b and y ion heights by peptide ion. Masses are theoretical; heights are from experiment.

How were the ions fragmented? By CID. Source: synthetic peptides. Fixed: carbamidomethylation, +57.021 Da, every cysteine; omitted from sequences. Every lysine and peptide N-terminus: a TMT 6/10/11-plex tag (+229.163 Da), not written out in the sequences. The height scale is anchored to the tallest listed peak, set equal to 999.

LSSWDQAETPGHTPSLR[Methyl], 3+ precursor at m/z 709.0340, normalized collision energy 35
302.219|20 y2,343.254|20 b1,
362.709|20 y6++,389.251|10 y3,
391.219|30 y7++,430.286|70 b2,
439.746|110 y8++,486.303|130 y4,
490.270|170 y9++,517.318|40 b3,
554.791|30 y10++,587.351|140 y5,
590.309|100 y11++,654.339|70 y12++,
703.398|50 b4,724.410|30 y6,
769.875|70 b12++,781.432|999 y7,
804.892|20 y14++,818.425|170 b5,
820.399|80 b13++,868.926|40 b14++,
878.484|300 y8,912.442|20 b15++,
946.483|70 b6,968.984|60 b16++,
979.532|50 y9,1017.520|60 b7,
1108.575|20 y10,1146.563|110 b8,
1247.611|110 b9,1401.685|10 b11

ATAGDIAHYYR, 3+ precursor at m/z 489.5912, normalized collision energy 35
175.119|30 y1,301.207|30 b1,
319.656|579 y4++,338.182|130 y2,
355.174|240 y5++,402.255|30 b2,
411.716|569 y6++,469.230|70 y7++,
473.292|60 b3,501.246|390 y3,
530.314|50 b4,533.259|10 y9++,
565.296|80 b9++,583.783|20 y10++,
638.305|539 y4,645.341|999 b5,
646.827|310 b10++,709.342|270 y5,
758.425|220 b6,822.426|10 y6,
829.462|260 b7

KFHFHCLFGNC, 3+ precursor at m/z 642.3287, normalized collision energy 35
293.091|40 y2,294.218|20 b1++,
350.113|40 y3,367.752|10 b2++,
436.281|70 b3++,497.181|80 y4,
509.816|90 b4++,527.715|20 y8++,
578.345|220 b5++,587.428|40 b1,
596.245|30 y9++,610.265|80 y5,
658.360|190 b6++,669.779|90 y10++,
714.902|490 b7++,734.497|20 b2,
770.296|40 y6,788.437|569 b8++,
816.947|310 b9++,871.555|20 b3,
873.969|999 b10++,907.355|20 y7,
1018.624|20 b4,1054.423|10 y8

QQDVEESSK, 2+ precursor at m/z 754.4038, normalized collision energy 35
340.195|20 y4++,358.229|210 b1,
376.276|250 y1,454.250|10 y6++,
463.308|130 y2,486.287|140 b2,
511.764|10 y7++,550.340|290 y3,
575.793|30 y8++,601.314|999 b3,
679.382|330 y4,700.383|220 b4,
808.425|220 y5,829.425|240 b5,
907.493|829 y6,958.468|260 b6,
1022.520|160 y7,1045.500|80 b7,
1132.532|200 b8,1150.579|220 y8

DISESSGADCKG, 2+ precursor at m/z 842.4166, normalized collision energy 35
345.197|320 b1,433.297|50 y2,
458.281|160 b2,545.313|130 b3,
593.328|999 y3,674.356|310 b4,
708.355|140 y4,761.388|160 b5,
779.392|70 y5,804.901|150 b11++,
836.413|10 y6,848.420|50 b6,
905.441|90 b7,923.445|200 y7,
976.478|110 b8,1010.477|380 y8,
1091.505|859 b9,1139.520|90 y9,
1226.552|290 y10,1251.536|30 b10,
1339.636|160 y11